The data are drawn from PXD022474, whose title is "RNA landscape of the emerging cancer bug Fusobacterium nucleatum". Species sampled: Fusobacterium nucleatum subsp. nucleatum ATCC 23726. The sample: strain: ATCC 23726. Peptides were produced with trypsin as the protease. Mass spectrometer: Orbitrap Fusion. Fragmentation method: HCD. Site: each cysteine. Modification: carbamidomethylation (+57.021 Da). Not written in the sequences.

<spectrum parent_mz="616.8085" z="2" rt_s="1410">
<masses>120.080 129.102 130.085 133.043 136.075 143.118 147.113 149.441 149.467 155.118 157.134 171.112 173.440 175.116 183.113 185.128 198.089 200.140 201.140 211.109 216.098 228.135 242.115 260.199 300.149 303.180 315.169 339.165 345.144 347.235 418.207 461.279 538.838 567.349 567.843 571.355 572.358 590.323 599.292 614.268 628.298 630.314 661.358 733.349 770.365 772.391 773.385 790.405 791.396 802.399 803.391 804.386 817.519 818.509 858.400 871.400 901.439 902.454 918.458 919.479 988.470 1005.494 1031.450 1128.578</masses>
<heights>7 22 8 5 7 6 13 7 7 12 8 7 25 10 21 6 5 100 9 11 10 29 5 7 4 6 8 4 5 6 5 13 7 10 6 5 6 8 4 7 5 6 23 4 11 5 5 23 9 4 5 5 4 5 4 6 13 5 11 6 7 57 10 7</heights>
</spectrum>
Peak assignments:
ion	m/z
y1-H2O	129.102
y1-NH3	130.085
y1	147.113
internal SQ-H2O	198.089
a2	200.140
b2-NH3	211.109
internal SQ	216.098
b2	228.135
y2	260.199
b3	315.169
internal SQE	345.144
y3	347.235
y4	461.279
y5	590.323
y6	661.358
y7-H2O	772.391
y7-NH3	773.385
y7	790.405
y8-NH3	901.439
y8	918.458
y9-NH3	988.470
y9	1005.494
Best hit: NLSQEAENSLK
Probability: 99%
Mods: none
Theoretical neutral mass: 1231.6044 Da
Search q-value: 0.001
From protein: AlgX/AlgJ SGNH hydrolase-like domain-containing protein (HMPREF0397_1937, D5RFF2)
Taxon: Fusobacterium nucleatum
Measured neutral mass: 1231.602 Da
Residues the ladder does not order: N1-L2